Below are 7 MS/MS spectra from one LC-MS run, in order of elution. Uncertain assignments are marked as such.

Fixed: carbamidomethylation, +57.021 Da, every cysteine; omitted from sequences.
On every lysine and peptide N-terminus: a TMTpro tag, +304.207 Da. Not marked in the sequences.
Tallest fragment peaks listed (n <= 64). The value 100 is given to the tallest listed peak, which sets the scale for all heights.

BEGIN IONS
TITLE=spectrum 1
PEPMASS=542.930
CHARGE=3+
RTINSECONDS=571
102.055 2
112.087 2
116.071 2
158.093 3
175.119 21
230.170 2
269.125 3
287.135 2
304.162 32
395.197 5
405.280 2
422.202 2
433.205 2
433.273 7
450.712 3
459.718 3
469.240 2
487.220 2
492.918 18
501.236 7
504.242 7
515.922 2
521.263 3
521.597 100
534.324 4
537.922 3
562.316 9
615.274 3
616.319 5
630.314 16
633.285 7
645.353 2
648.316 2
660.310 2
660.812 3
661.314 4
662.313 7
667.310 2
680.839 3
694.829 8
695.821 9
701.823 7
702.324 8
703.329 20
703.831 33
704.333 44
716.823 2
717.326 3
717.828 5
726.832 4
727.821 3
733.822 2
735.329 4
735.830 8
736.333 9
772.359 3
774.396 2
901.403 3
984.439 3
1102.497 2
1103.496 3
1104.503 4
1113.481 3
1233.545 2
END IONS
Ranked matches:
- QEM(+15.99)EREAEER, 0.99
Modified residues: oxidation on M3
Chemical formula: C58[13C]7H108N18[15N]2O26S
Calculated monoisotopic mass: 1625.7640 Da
Assignments: [(175.119, "y1"), (304.162, "y2"), (433.205, "y3"), (504.242, "y4"), (633.285, "y5"), (395.197, "y6^2"), (459.718, "y7^2"), (433.273, "b1"), (562.316, "b2"), (662.313, "b8^2"), (726.832, "b9^2"), (158.093, "y1-17"), (287.135, "y2-17"), (487.220, "y4-17"), (615.274, "y5-18"), (772.359, "y6-17"), (901.403, "y7-17"), (450.712, "y7-18^2"), (645.353, "b3-64"), (774.396, "b4-64"), (717.828, "b9-18^2"), (405.280, "a1"), (534.324, "a2"), (521.597, "p-64^3"), (102.055, "imm. E"), (112.087, "imm. R-17")]

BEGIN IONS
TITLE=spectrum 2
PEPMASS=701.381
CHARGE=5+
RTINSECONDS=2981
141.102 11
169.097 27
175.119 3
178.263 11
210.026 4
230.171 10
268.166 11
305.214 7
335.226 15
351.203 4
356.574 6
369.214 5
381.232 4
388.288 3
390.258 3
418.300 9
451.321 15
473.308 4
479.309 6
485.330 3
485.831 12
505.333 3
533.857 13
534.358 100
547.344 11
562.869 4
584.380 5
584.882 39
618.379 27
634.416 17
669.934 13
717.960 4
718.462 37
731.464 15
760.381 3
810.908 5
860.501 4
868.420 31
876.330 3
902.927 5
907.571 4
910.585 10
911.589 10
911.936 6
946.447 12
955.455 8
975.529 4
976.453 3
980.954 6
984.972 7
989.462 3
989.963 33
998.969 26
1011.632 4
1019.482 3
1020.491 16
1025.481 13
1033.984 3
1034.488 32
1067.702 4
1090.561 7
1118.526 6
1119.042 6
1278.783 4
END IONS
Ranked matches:
- LEAIEDDSGRETDSSSAPAVTPSKK, 0.99
Modified residues: only the fixed ones
Chemical formula: C130[13C]21H251N33[15N]6O54
Calculated monoisotopic mass: 3501.8620 Da
Assignments: [(451.321, "y1"), (485.831, "y3^2"), (1067.702, "y4"), (534.358, "y4^2"), (356.574, "y4^3"), (584.882, "y5^2"), (390.258, "y5^3"), (634.416, "y6^2"), (669.934, "y7^2"), (718.462, "y8^2"), (479.309, "y8^3"), (418.300, "b1"), (547.344, "b2"), (618.379, "b3"), (731.464, "b4"), (860.501, "b5"), (975.529, "b6"), (1090.561, "b7"), (760.381, "b11^2"), (810.908, "b12^2"), (868.420, "b13^2"), (911.936, "b14^2"), (955.455, "b15^2"), (998.969, "b16^2"), (1034.488, "b17^2"), (1118.526, "b19^2"), (902.927, "b14-18^2"), (946.447, "b15-18^2"), (989.963, "b16-18^2"), (1025.481, "b17-18^2"), (141.102, "internal-AP-28"), (169.097, "internal-AP"), (268.166, "internal-PAV"), (369.214, "internal-PAVT"), (305.214, "tag ion")]

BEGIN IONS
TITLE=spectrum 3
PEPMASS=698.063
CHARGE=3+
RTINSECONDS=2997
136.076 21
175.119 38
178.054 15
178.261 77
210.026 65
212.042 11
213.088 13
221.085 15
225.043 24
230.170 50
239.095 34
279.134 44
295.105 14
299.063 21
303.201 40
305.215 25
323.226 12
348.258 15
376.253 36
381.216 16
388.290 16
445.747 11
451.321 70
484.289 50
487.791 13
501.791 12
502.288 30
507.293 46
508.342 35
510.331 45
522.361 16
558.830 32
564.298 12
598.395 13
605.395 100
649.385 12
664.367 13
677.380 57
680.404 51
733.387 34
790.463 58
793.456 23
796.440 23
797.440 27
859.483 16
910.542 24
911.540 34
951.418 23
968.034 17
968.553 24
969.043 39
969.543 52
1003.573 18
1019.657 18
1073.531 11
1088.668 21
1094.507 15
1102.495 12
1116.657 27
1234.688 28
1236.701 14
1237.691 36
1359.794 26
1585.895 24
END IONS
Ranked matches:
- AMPEPQDGELKIR, 0.90
Modified residues: only the fixed ones
Chemical formula: C79[13C]14H156N20[15N]4O27S
Calculated monoisotopic mass: 2091.1644 Da
Assignments: [(175.119, "y1"), (1019.657, "y6"), (510.331, "y6^2"), (1359.794, "y9"), (680.404, "y9^2"), (1585.895, "y11"), (793.456, "y11^2"), (376.253, "b1"), (507.293, "b2"), (733.387, "b4"), (1073.531, "b7"), (348.258, "a1"), (305.215, "tag ion")]

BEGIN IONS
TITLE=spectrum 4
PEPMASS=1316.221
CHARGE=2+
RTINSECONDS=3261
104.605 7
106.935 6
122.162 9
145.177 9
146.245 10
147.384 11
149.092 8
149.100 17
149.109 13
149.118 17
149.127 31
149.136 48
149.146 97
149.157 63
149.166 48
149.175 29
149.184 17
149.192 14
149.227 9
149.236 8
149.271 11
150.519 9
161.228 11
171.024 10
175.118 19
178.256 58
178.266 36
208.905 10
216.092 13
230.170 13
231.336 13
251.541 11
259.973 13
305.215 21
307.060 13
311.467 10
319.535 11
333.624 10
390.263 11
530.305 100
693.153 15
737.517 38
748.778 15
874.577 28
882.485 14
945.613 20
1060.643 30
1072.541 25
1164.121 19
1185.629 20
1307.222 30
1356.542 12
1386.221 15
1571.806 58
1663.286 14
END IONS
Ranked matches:
- KHADSVAELGEQIDNLQR, 0.90
Modified residues: only the fixed ones
Chemical formula: C100[13C]14H189N29[15N]4O37
Calculated monoisotopic mass: 2630.4273 Da
Assignments: [(175.118, "y1"), (530.305, "y4"), (1072.541, "y9"), (1185.629, "y10"), (1571.806, "y14"), (737.517, "b1"), (874.577, "b2"), (945.613, "b3"), (1060.643, "b4"), (1307.222, "p-18^2"), (305.215, "tag ion")]

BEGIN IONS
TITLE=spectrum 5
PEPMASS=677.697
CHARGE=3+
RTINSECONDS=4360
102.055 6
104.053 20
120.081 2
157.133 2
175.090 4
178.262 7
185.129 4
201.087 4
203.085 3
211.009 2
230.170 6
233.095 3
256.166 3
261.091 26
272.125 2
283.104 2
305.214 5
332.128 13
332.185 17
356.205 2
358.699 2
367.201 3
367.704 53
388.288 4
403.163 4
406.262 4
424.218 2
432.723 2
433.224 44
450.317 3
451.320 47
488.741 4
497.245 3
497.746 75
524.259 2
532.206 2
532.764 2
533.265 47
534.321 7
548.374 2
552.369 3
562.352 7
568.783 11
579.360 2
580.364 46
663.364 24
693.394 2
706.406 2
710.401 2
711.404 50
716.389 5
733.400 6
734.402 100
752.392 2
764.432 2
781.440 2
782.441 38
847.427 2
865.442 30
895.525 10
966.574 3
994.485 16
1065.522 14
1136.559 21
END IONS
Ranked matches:
- TQEAMEAALAMEK, 0.99
Modified residues: only the fixed ones
Chemical formula: C74[13C]14H149N17[15N]4O28S2
Calculated monoisotopic mass: 2030.0673 Da
Assignments: [(451.320, "y1"), (580.364, "y2"), (711.404, "y3"), (356.205, "y3^2"), (782.441, "y4"), (895.525, "y5"), (406.262, "b1"), (534.321, "b2"), (663.364, "b3"), (734.402, "b4"), (865.442, "b5"), (994.485, "b6"), (1065.522, "b7"), (1136.559, "b8"), (562.352, "y2-18"), (693.394, "y3-18"), (764.432, "y4-18"), (716.389, "b4-18"), (847.427, "b5-18"), (706.406, "a4"), (157.133, "internal-AL-28"), (175.090, "internal-AM-28"), (185.129, "internal-AL"), (201.087, "internal-EA"), (203.085, "internal-AM"), (233.095, "internal-ME-28"), (256.166, "internal-AAL"), (261.091, "internal-ME"), (272.125, "internal-EAA"), (332.128, "internal-EAM"), (403.163, "internal-AMEA"), (102.055, "imm. E"), (104.053, "imm. M"), (305.214, "tag ion")]

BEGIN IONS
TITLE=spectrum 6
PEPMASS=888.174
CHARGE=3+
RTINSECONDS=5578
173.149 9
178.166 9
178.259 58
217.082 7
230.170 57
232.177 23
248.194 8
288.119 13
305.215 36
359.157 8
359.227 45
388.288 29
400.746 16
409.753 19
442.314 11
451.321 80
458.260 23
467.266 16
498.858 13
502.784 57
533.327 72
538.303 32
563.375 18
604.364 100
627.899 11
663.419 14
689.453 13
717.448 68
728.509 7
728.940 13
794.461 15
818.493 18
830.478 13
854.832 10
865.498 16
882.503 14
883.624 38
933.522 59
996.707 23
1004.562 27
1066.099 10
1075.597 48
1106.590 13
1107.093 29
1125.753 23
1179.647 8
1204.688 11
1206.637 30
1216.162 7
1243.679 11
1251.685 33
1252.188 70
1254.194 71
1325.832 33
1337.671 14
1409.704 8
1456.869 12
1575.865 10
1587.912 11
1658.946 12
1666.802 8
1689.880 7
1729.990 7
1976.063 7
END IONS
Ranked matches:
- EVLASEAILNIPEKADWR, 0.55
Assignments: [(1658.946, "y11"), (1729.990, "y12"), (865.498, "y12^2"), (533.327, "b2"), (717.448, "b4"), (933.522, "b6"), (1004.562, "b7"), (689.453, "a4"), (882.503, "p-17^3"), (305.215, "tag ion")]

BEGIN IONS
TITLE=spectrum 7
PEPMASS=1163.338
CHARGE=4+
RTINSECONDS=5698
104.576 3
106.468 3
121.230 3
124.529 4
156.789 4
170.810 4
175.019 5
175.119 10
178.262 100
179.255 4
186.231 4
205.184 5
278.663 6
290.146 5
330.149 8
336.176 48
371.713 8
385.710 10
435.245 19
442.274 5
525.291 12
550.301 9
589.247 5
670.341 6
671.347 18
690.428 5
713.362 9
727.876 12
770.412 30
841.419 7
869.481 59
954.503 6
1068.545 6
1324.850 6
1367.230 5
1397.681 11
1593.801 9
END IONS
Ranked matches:
- HNDVVPTMAQGVLEYKDTYGDDPVSNQNIQYFLDR, 0.90
Modified residues: only the fixed ones
Chemical formula: C193[13C]14H315N49[15N]4O66S
Calculated monoisotopic mass: 4649.2994 Da
Assignments: [(175.119, "y1"), (290.146, "y2"), (550.301, "y4"), (713.362, "y5"), (841.419, "y6"), (954.503, "y7"), (1068.545, "y8"), (1397.681, "y11"), (1593.801, "y13"), (442.274, "b1"), (278.663, "b2^2"), (671.347, "b3"), (336.176, "b3^2"), (770.412, "b4"), (385.710, "b4^2"), (869.481, "b5"), (435.245, "b5^2"), (727.876, "b11^2"), (525.291, "b7-18^2"), (330.149, "internal-PTM")]

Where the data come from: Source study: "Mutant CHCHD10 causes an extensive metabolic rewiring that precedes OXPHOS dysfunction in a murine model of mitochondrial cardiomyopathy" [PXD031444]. The specimen is from Mus musculus. Proteolysis was carried out with trypsin. The fragmentation method was HCD, and the measurements were made on Orbitrap Fusion Lumos.